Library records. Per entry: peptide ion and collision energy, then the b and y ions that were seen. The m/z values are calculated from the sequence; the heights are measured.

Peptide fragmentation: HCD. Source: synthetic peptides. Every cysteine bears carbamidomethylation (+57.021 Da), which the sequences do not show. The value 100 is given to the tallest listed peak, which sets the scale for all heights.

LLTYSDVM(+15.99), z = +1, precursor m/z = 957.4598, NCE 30
166.0532 : 72.0 y1
227.1754 : 38.0 b2
265.1216 : 100.0 y2
328.2231 : 53.0 b3
380.1486 : 16.0 y3
467.1806 : 81.0 y4
491.2864 : 5.0 b4
630.2440 : 15.0 y5
693.3454 : 17.0 b6
731.2916 : 8.0 y6
792.4138 : 6.0 b7

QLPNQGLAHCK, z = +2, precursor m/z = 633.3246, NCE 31
147.1128 : 5.0 y1
242.1499 : 18.0 b2
307.1435 : 16.0 y2
339.2027 : 1.0 b3
444.2024 : 13.0 y3
453.2456 : 2.0 b4
464.2269 : 5.0 y8(2+)
512.7533 : 100.0 y9(2+)
515.2395 : 13.0 y4
560.2719 : 1.0 b10(2+)
569.2953 : 6.0 y10(2+)
581.3042 : 3.0 b5
628.3235 : 5.0 y5
685.3450 : 23.0 y6
813.4036 : 7.0 y7
927.4465 : 12.0 y8
1024.4993 : 90.0 y9

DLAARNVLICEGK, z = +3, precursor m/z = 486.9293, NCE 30
147.1128 : 4.0 y1
204.1343 : 11.0 y2
229.1183 : 15.0 b2
300.1554 : 2.0 b3
333.1768 : 5.0 y3
370.7061 : 1.0 b7(2+)
493.2075 : 19.0 y4
544.7977 : 2.0 y9(2+)
580.3162 : 19.0 y10(2+)
606.2916 : 23.0 y5
615.8348 : 100.0 y11(2+)
641.3365 : 8.0 b6
672.3768 : 1.0 y12(2+)
719.3756 : 9.0 y6
740.4050 : 11.0 b7
853.4890 : 5.0 b8

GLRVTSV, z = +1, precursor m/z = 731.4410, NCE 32
171.1128 : 33.3 b2
205.1183 : 10.0 y2
306.1660 : 10.0 y3
327.2139 : 100.0 b3
426.2823 : 20.0 b4
527.3300 : 10.0 b5
561.3355 : 13.3 y5
614.3621 : 36.7 b6

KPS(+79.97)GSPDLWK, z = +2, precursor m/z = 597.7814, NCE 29
147.1128 : 100.0 y1
226.1550 : 61.9 b2
333.1921 : 48.7 y2
446.2762 : 39.5 y3
533.7339 : 61.9 y9(2+)
537.2068 : 18.4 b5
658.3559 : 86.9 y5
749.2866 : 26.3 b7
862.3706 : 47.4 b8
969.4077 : 43.4 y8
1048.4500 : 47.4 b9
1066.4604 : 67.1 y9

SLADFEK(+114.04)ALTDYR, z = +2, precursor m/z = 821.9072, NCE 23
175.1190 : 14.0 y1
201.1234 : 13.0 b2
338.1823 : 41.0 y2
453.2092 : 18.0 y3
554.2569 : 45.0 y4
667.3409 : 21.0 y5
686.3306 : 100.0 y10(2+)
721.8492 : 57.0 y11(2+)
738.3781 : 43.0 y6
905.4363 : 15.0 b7
976.4734 : 16.0 b8
980.5160 : 23.0 y7
1089.5575 : 27.0 b9
1109.5586 : 16.0 y8
1190.6052 : 22.0 b10
1256.6270 : 21.0 y9
1305.6321 : 29.0 b11
1442.6910 : 11.0 y11

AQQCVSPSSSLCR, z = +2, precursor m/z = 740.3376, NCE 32
175.1190 : 5.0 y1
200.1030 : 28.0 b2
328.1616 : 16.0 b3
335.1496 : 4.0 y2
403.6949 : 4.0 y7(2+)
447.2109 : 3.0 y8(2+)
448.2337 : 3.0 y3
488.1922 : 9.0 b4
535.2657 : 5.0 y4
587.2606 : 3.0 b5
622.2977 : 5.0 y5
640.7897 : 2.0 y11(2+)
674.2927 : 2.0 b6
709.3298 : 6.0 y6
806.3825 : 77.0 y7
893.4146 : 100.0 y8
992.4830 : 36.0 y9
1152.5135 : 37.0 y10
1280.5721 : 21.0 y11

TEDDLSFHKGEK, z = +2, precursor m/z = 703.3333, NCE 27
147.1128 : 16.0 y1
231.0975 : 72.0 b2
276.1554 : 5.0 y2
333.1768 : 50.0 y3
346.1245 : 24.0 b3
416.7192 : 2.0 y7(2+)
461.1514 : 59.0 b4
461.2718 : 33.0 y4
473.2613 : 15.0 y8(2+)
530.7747 : 33.0 y9(2+)
574.2355 : 13.0 b5
588.2882 : 99.0 y10(2+)
598.3307 : 37.0 y5
630.2806 : 24.0 b11(2+)
652.8095 : 31.0 y11(2+)
661.2675 : 9.0 b6
745.3992 : 40.0 y6
832.4312 : 100.0 y7
1060.5422 : 25.0 y9
1073.4899 : 22.0 b9
1130.5112 : 4.0 b10
1175.5691 : 85.0 y10
1259.5538 : 19.0 b11
1304.6117 : 3.0 y11

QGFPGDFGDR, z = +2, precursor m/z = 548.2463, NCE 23
175.1190 : 3.0 y1
186.0873 : 11.0 b2
333.1557 : 52.0 b3
347.1674 : 7.0 y3
382.1721 : 96.0 y7(2+)
455.7063 : 18.0 y8(2+)
494.2358 : 14.0 y4
602.2569 : 2.0 b6
609.2627 : 4.0 y5
666.2842 : 15.0 y6
763.3369 : 100.0 y7
910.4053 : 8.0 y8
967.4268 : 5.0 y9

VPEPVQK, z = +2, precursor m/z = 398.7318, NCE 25
147.1128 : 2.0 y1
197.1284 : 3.0 b2
275.1714 : 1.0 y2
326.1711 : 2.0 b3
349.1976 : 100.0 y6(2+)
471.2926 : 17.0 y4
600.3351 : 7.0 y5
697.3879 : 21.0 y6